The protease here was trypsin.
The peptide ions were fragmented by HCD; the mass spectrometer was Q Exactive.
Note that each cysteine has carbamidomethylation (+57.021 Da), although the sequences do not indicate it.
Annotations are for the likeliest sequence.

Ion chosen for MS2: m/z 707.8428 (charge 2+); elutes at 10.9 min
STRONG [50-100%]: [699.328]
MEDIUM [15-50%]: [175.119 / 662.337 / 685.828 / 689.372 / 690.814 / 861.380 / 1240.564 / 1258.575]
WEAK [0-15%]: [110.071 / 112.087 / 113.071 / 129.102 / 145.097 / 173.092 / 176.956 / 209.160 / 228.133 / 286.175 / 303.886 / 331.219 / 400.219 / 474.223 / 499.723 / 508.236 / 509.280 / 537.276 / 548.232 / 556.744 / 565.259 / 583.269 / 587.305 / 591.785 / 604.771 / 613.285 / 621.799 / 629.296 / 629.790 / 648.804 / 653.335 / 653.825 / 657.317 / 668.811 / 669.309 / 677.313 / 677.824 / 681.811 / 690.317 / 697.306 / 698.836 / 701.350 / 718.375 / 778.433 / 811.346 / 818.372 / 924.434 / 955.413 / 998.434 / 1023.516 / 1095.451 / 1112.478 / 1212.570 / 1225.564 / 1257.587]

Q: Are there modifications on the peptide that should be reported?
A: No, none.

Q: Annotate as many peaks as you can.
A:
imm(H) 110.07
imm(R-NH3) 112.09
a2 145.10
b2 173.09
y1 175.12
int. LN 228.13
b3 286.18
y2 331.22
b4 400.22
y3-NH3 474.22
y7-NH3++ 499.72
y7++ 508.24
a5 509.28
b5 537.28
y8-NH3++ 556.74
y8++ 565.26
y4-NH3 587.31
y9-NH3++ 613.29
y9++ 621.80
y10-NH3++ 648.80
y10++ 657.32
a6 669.31
b6 697.31
precursor-H2O++ 698.84
precursor-NH3++ 699.33
y5-NH3 701.35
y5 718.38
b7 811.35
y6-NH3 861.38
b8 924.43
y7-NH3 998.43
y8-NH3 1112.48
a10 1212.57
y9-NH3 1225.56
b10 1240.56

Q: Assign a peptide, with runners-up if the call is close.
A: TALNHCNLCRR
Confidence: 0.99